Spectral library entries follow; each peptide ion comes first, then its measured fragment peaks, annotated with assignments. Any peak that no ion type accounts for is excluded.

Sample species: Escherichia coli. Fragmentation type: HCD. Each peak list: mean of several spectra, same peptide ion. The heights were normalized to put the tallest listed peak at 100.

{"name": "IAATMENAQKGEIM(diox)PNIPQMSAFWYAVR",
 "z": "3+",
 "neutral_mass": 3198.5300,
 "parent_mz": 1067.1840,
 "data": [[226.1204,13,"internal PQ"],[228.1361,13,"internal NI"],[244.1303,7,"internal AAT"],[274.1889,2,"y2"],[345.2271,5,"y3"],[357.1610,4,"internal PQM"],[508.2941,5,"y4"],[669.8240,3,"y11-NH3++"],[670.3315,6,"b13-H2O++"],[678.3374,15,"y11++"],[681.3393,2,"internal PNIPQM"],[694.3690,6,"y5"],[840.4266,6,"y14++"],[841.4376,10,"y6"],[912.4791,6,"y7"],[921.9545,3,"y15++"],[999.5137,12,"y8"],[1130.5533,14,"y9"],[1144.5590,3,"b21++"],[1258.6073,5,"y10"],[1338.6627,3,"y11-NH3"],[1339.6560,3,"b13-H2O"],[1355.6689,87,"y11"],[1356.6698,100,"y23++"],[1468.7393,3,"y12"],[1662.8134,2,"y14-NH3"],[1679.8507,18,"y14"],[1680.8534,30,"y14 iso1"],[1842.8950,3,"y15"]]}
Assignment confidence: 0.90
Could also be: IAATM(diox)ENAQKGEIMPNIPQMSAFWYAVR (confidence 0.10)

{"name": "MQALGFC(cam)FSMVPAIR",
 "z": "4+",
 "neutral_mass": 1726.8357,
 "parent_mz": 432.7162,
 "data": [[177.1039,2,"internal GF-CO"],[205.0998,2,"internal GF"],[228.6518,8,"y4++"],[242.1520,4,"internal ALG"],[243.0821,5,"b2-NH3"],[260.1087,21,"b2"],[288.2043,2,"y2"],[331.1460,20,"b3"],[359.2422,4,"y3"],[416.2347,2,"a4"],[439.2717,4,"y4-NH3"],[444.2320,6,"b4"],[456.2967,100,"y4"],[501.2526,2,"b5"],[555.3672,23,"y5"],[620.3352,2,"a6"],[631.3012,2,"b6-NH3"],[648.3239,6,"b6"],[686.4086,19,"y6"],[773.4406,19,"y7"],[920.5123,8,"y8"]]}
Assignment confidence: 0.99

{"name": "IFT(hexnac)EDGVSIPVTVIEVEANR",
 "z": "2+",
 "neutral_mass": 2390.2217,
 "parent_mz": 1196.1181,
 "data": [[175.1197,13,"y1"],[360.1972,6,"y3"],[489.2455,7,"y4"],[588.3079,9,"y5"],[699.3591,10,"y6-H2O"],[717.3560,9,"y6"],[754.4329,7,"y14-H2O++"],[830.4369,8,"y7"],[1030.5593,8,"y9"],[1187.1145,24,"precursor-H2O++"],[1208.6510,15,"y11-H2O"],[1226.6780,100,"y11"],[1339.7570,12,"y12"],[1426.7977,32,"y13"],[1561.8210,30,"b13"],[1582.8990,11,"y15"]]}
Assignment confidence: 0.99

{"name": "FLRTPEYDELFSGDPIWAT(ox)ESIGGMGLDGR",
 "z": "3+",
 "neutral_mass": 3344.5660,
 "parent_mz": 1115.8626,
 "data": [[232.1428,50,"y2"],[251.1518,15,"b4-NH3++"],[347.1724,21,"y3"],[517.2756,23,"y5"],[576.2735,16,"b9++"],[705.3384,23,"y7"],[714.3566,27,"internal PIWAT(ox)E"],[724.3568,15,"y14-H2O++"],[744.4030,14,"b6"],[762.3616,55,"y8"],[875.4412,27,"y9"],[962.4775,32,"y10"],[1005.4901,17,"b8-NH3"],[1022.5002,27,"b8"],[1069.5336,18,"b18++"],[1091.5349,23,"y11"],[1151.5548,43,"b9"],[1192.5774,32,"b20++"],[1208.5662,35,"y12"],[1264.6321,55,"b10"],[1279.6112,55,"y13"],[1280.6333,29,"y13 iso1"],[1411.7019,33,"b11"],[1465.6760,52,"y14"],[1670.7793,100,"b14"],[1675.8187,29,"y16"],[1880.9272,37,"b16"]]}
Assignment confidence: 0.99